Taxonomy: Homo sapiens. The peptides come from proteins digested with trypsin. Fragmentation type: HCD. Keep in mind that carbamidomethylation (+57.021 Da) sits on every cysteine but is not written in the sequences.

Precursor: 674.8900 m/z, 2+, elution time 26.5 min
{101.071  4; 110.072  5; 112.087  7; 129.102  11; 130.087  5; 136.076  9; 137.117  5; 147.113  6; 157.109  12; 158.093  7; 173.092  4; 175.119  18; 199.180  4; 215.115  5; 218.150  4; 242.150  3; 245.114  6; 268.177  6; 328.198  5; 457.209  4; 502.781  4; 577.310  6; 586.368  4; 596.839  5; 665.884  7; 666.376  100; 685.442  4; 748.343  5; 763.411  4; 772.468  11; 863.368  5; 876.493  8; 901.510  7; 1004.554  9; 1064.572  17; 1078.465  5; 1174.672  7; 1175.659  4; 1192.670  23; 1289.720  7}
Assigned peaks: {"y1 +R": 175.119, "y5": 586.368, "y6 +V": 685.442, "y7 +S": 772.468, "y8 +E": 901.510, "y9 +Y": 1064.572, "y10 +K": 1192.670, "y10^2": 596.839, "b4": 577.310, "b6 +SV": 763.411, "b7 +L": 876.493, "b8 +Q": 1004.554, "b8^2": 502.781, "y1-H2O": 157.109, "y1-NH3": 158.093, "y2-NH3": 215.115, "y3-NH3": 328.198, "b2-NH3": 268.177, "precursor-H2O^2": 665.884, "precursor-NH3^2": 666.376, "int. LQ": 242.150, "Q immonium": 101.071, "R-NH3 immonium": 112.087, "Y immonium": 136.076}
Best match: RKYESVLQLGR 99%
Theoretical neutral mass: 1347.7623 Da
Error: +2.3 ppm
Species: Homo sapiens
Order taken from the database: L9-G10